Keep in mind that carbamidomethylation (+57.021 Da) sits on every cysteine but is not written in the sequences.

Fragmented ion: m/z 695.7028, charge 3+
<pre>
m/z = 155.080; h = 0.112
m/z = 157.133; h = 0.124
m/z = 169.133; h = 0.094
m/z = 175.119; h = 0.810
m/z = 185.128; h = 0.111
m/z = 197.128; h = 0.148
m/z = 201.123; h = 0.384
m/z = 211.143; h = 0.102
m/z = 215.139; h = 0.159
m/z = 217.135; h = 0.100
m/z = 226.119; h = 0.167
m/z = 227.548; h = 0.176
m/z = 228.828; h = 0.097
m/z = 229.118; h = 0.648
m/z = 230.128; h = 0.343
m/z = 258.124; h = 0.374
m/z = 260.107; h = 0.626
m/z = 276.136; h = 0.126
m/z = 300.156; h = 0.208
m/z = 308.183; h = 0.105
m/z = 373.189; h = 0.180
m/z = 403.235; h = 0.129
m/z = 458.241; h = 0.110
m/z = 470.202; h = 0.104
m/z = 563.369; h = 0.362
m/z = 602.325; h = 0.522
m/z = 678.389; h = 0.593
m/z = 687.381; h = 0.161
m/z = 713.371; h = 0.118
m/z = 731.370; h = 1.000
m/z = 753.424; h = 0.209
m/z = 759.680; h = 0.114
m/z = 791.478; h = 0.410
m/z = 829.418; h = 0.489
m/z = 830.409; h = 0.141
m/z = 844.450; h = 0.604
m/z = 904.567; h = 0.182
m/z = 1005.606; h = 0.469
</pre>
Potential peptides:
* VEAPPFGTLTDLIEAQVER	good
Modified residues: none
Molecular formula: C93H149N23O31
Calculated mass: 2084.0790 Da
Mass error: +3.6 ppm
Backbone bonds with an ion: 6 of 18
Species: Myxococcus xanthus
Precursor neutral mass: 2084.087 Da
Residues whose order the peaks leave open: V1-E2, P4-L12, A15-E18
Peak identities:
<pre>
m/z = 155.080; h = 0.112; ann = ?
m/z = 157.133; h = 0.124; ann = ?
m/z = 169.133; h = 0.094; ann = ?
m/z = 175.119; h = 0.810; ann = y1
m/z = 185.128; h = 0.111; ann = ?
m/z = 197.128; h = 0.148; ann = TL-H2O internal
m/z = 201.123; h = 0.384; ann = a2
m/z = 211.143; h = 0.102; ann = ?
m/z = 215.139; h = 0.159; ann = TL internal
m/z = 217.135; h = 0.100; ann = ?
m/z = 226.119; h = 0.167; ann = ?
m/z = 227.548; h = 0.176; ann = ?
m/z = 228.828; h = 0.097; ann = ?
m/z = 229.118; h = 0.648; ann = b2
m/z = 230.128; h = 0.343; ann = ?
m/z = 258.124; h = 0.374; ann = ?
m/z = 260.107; h = 0.626; ann = ?
m/z = 276.136; h = 0.126; ann = ?
m/z = 300.156; h = 0.208; ann = b3
m/z = 308.183; h = 0.105; ann = ?
m/z = 373.189; h = 0.180; ann = ?
m/z = 403.235; h = 0.129; ann = ?
m/z = 458.241; h = 0.110; ann = ?
m/z = 470.202; h = 0.104; ann = ?
m/z = 563.369; h = 0.362; ann = ?
m/z = 602.325; h = 0.522; ann = y5
m/z = 678.389; h = 0.593; ann = ?
m/z = 687.381; h = 0.161; ann = ?
m/z = 713.371; h = 0.118; ann = ?
m/z = 731.370; h = 1.000; ann = y6
m/z = 753.424; h = 0.209; ann = ?
m/z = 759.680; h = 0.114; ann = ?
m/z = 791.478; h = 0.410; ann = ?
m/z = 829.418; h = 0.489; ann = ?
m/z = 830.409; h = 0.141; ann = ?
m/z = 844.450; h = 0.604; ann = y7
m/z = 904.567; h = 0.182; ann = ?
m/z = 1005.606; h = 0.469; ann = ?
</pre>

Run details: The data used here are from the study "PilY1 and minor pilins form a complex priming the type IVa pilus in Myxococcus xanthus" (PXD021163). The sample comes from Myxococcus xanthus DK 1622. Sample conditions: strain: DK1622 derivative. Proteins were digested with trypsin. The data come from Q Exactive.